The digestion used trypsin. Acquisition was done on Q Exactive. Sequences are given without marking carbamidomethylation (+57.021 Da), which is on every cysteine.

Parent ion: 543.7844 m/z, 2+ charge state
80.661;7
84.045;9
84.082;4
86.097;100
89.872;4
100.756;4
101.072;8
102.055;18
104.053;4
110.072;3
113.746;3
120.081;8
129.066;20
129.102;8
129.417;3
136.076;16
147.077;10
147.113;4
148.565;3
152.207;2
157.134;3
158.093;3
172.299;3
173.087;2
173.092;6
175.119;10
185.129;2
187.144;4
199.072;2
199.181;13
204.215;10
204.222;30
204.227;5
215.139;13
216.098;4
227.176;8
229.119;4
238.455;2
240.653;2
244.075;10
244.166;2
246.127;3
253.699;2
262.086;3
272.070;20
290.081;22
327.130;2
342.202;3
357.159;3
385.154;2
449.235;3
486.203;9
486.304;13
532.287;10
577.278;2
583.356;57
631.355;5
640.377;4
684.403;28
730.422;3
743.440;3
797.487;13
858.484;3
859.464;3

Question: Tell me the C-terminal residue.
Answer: Residue: arginine (R).

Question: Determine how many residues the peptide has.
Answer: Peptide length = 9 residues.

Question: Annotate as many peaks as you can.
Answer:
175.119,y1 +R
486.304,y4 +PTL
583.356,y5 +P
684.403,y6 +T
797.487,y7 +I
290.081,b2 +EC
158.093,y1-NH3
272.070,b2-H2O
385.154,b3-H2O
486.203,b4-H2O
102.055,a1
262.086,a2
187.144,internal IT-CO
215.139,internal IT
84.045,immonium E-H2O
86.097,immonium L/I

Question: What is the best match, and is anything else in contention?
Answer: ECITPPTLR (confident)

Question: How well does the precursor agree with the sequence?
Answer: That is an error of +0.3 ppm, since the calculated m/z is 543.7842.

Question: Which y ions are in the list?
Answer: y1, y4, y5, y6 and y7.